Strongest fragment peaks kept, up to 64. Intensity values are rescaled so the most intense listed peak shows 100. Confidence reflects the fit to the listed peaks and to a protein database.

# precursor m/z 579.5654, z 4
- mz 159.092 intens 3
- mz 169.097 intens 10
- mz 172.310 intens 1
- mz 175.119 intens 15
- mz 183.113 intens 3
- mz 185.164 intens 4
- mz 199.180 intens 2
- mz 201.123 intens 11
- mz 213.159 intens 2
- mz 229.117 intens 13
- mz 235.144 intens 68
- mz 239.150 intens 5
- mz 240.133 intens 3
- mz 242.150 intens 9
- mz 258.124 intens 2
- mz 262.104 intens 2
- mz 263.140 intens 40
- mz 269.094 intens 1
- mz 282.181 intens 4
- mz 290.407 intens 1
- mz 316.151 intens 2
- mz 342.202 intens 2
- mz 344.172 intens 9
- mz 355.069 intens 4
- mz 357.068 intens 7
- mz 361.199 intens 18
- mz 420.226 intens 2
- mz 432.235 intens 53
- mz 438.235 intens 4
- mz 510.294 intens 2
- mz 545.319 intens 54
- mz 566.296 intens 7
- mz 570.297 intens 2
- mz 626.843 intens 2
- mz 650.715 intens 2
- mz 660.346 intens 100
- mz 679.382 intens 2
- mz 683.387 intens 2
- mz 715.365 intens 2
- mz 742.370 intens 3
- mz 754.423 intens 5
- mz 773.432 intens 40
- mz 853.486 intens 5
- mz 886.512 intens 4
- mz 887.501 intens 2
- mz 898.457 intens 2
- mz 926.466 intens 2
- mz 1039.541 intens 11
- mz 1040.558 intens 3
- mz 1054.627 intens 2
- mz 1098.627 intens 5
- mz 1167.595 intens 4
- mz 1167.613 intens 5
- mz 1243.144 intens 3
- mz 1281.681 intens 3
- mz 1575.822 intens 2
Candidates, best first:
* YVLQKEQDKEPAILDLAWR [90%]
Modifications: none
Chemical formula: C106H167N27O31
Precursor mass error: +0.2 ppm
Share of listed intensity explained: 81%
Cleavages seen: 8 of 18
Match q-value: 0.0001
From protein: Uncharacterized protein (NVIE_018560, A0A060HRG3)
Precursor neutral mass: 2314.232 Da
Order not fixed by the main ion series: Y1-V2, L3-A12
Ion assignments:
- mz 159.092 intens 3 (W immonium)
- mz 169.097 intens 10 (int. PA)
- mz 172.310 intens 1 (none)
- mz 175.119 intens 15 (y1)
- mz 183.113 intens 3 (none)
- mz 185.164 intens 4 (int. VL-CO)
- mz 199.180 intens 2 (none)
- mz 201.123 intens 11 (int. LD-CO)
- mz 213.159 intens 2 (int. VL)
- mz 229.117 intens 13 (int. LD)
- mz 235.144 intens 68 (a2)
- mz 239.150 intens 5 (none)
- mz 240.133 intens 3 (none)
- mz 242.150 intens 9 (int. LQ)
- mz 258.124 intens 2 (int. AW)
- mz 262.104 intens 2 (none)
- mz 263.140 intens 40 (b2)
- mz 269.094 intens 1 (none)
- mz 282.181 intens 4 (int. PAI)
- mz 290.407 intens 1 (none)
- mz 316.151 intens 2 (none)
- mz 342.202 intens 2 (int. ILD)
- mz 344.172 intens 9 (y2-NH3)
- mz 355.069 intens 4 (none)
- mz 357.068 intens 7 (none)
- mz 361.199 intens 18 (y2)
- mz 420.226 intens 2 (none)
- mz 432.235 intens 53 (y3)
- mz 438.235 intens 4 (none)
- mz 510.294 intens 2 (int. PAILD)
- mz 545.319 intens 54 (y4)
- mz 566.296 intens 7 (none)
- mz 570.297 intens 2 (none)
- mz 626.843 intens 2 (none)
- mz 650.715 intens 2 (none)
- mz 660.346 intens 100 (y5)
- mz 679.382 intens 2 (none)
- mz 683.387 intens 2 (none)
- mz 715.365 intens 2 (b12++)
- mz 742.370 intens 3 (none)
- mz 754.423 intens 5 (none)
- mz 773.432 intens 40 (y6)
- mz 853.486 intens 5 (none)
- mz 886.512 intens 4 (y7)
- mz 887.501 intens 2 (none)
- mz 898.457 intens 2 (none)
- mz 926.466 intens 2 (none)
- mz 1039.541 intens 11 (none)
- mz 1040.558 intens 3 (none)
- mz 1054.627 intens 2 (none)
- mz 1098.627 intens 5 (none)
- mz 1167.595 intens 4 (none)
- mz 1167.613 intens 5 (none)
- mz 1243.144 intens 3 (none)
- mz 1281.681 intens 3 (none)
- mz 1575.822 intens 2 (none)

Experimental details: Sample: Nitrososphaera viennensis EN76. Recorded for this sample: strain: EN76; material: cells; treatment: copper limitation (TETA chelator); time: 13 days; extract: TRIzol protein extract. The digestion used trypsin. Measured on Q Exactive Plus. Multiply charged fragments may be listed at their singly charged m/z, since the data were charge-deconvoluted.